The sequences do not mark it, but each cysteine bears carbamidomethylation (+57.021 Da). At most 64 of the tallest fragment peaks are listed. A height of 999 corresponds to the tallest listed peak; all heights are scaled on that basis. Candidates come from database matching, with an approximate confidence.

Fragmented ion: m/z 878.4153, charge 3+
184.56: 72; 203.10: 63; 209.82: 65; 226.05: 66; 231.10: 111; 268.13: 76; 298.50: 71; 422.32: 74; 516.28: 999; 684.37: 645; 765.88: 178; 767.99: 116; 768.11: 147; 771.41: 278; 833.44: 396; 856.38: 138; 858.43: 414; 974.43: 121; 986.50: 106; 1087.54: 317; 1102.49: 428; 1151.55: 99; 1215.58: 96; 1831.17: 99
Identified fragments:
a2: 203.10
b2: 231.10
y5: 516.28
y7: 684.37
y16++: 765.88
y8: 771.41
y9: 858.43
b8: 974.43
y10: 986.50
y11: 1087.54
b9: 1102.49
Possible peptides:
1) TEIKEEEDQPSTSATQSSPAPGQSK at M+1 (confidence 90%)
Intensity explained: 71% | Cleavages seen: 9 of 24 | Observed mass: 2632.224 Da (M+1 peak)

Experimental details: Source species: Homo sapiens. Peptides were produced with trypsin as the protease. Fragmentation = HCD.